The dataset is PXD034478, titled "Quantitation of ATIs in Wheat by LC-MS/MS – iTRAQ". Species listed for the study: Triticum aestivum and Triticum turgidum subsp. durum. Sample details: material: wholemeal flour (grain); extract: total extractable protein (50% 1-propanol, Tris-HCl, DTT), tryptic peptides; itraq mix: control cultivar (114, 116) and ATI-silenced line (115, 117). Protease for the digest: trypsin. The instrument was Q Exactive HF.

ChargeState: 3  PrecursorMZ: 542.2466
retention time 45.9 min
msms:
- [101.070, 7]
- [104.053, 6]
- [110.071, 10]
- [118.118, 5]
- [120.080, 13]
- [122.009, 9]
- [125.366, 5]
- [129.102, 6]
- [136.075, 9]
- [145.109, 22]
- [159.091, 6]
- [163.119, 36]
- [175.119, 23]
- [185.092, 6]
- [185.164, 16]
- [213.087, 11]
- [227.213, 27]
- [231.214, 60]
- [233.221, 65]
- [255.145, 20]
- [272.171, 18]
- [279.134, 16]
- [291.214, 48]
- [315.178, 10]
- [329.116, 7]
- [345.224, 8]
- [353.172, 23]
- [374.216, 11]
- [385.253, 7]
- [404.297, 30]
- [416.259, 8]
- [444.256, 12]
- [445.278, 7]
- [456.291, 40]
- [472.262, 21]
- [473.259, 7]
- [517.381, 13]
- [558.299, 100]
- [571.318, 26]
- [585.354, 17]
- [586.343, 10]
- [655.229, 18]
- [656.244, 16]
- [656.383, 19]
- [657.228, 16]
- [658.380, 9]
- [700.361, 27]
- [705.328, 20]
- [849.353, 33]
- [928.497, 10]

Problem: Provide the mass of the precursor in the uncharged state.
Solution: Using (m/z − 1.00728) × 3, the mass is 1623.718 Da.

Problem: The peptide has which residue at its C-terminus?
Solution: R, arginine.

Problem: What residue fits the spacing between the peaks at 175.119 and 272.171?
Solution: The observed gap, 97.052, agrees with the residue mass of proline (P), 97.053.

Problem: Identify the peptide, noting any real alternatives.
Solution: (itraq4)-EGLNM(ox)AC(mmts)EN(deam)ALPR
Estimated confidence: almost certain

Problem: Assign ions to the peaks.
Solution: 558.299 -> b_4, 456.291 -> y_4, 849.353 -> y_7, 700.361 -> y_6, 571.318 -> y_5, 175.119 -> y_1, 145.109 -> cleaved tag, 255.145 -> y_2-NH3, 705.328 -> b_5, 272.171 -> y_2, 444.256 -> b_3, 416.259 -> a_3, 385.253 -> y_3, 104.053 -> imm(M)